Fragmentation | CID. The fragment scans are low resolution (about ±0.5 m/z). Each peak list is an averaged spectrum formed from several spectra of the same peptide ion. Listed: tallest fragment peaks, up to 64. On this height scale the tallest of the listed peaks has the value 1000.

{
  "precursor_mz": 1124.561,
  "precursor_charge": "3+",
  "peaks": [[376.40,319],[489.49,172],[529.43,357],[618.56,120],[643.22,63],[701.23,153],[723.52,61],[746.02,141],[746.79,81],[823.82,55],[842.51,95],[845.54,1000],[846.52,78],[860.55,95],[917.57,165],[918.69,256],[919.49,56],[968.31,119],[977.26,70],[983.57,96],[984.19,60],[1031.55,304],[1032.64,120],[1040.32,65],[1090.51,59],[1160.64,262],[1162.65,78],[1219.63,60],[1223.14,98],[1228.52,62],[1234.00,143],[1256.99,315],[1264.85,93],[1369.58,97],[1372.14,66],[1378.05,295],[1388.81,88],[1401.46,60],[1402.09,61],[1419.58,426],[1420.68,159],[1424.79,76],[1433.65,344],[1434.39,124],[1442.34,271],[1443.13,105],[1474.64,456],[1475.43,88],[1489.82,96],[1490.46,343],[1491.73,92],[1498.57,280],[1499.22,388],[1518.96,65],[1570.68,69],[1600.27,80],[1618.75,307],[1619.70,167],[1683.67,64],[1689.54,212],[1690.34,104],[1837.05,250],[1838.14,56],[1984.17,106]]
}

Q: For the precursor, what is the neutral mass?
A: It comes to 3370.661 Da, via (m/z − 1.00728) × 3.

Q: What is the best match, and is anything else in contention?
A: [TMT6plex]-GLEPSEFEDSVAQAFFDLENGNQELK[TMT6plex]
Confidence in the match: very high
Other candidates: none

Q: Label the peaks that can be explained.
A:
ion	m/z
y1	376.40
y2	489.49
b3	529.43
y3	618.56
b12++	746.02
b6	842.51
b14++	845.54
y5	860.55
y6	917.57
y15-H2O++	968.31
y15++	977.26
b16-H2O++	983.57
y7	1031.55
y7 iso1	1032.64
a8	1090.51
y8	1160.64
b20++	1228.52
b21++	1256.99
b23++	1378.05
y10	1388.81
b11	1419.58
b11 iso1	1420.68
b24++	1442.34
b25-H2O++	1489.82
b25++	1498.57
y11-NH3	1518.96
b13	1618.75
b13 iso1	1619.70
b15	1837.05
b15 iso1	1838.14
b16	1984.17

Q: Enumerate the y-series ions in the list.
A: y1, y2, y3, y5, y6, y7, y8, y10 and y15.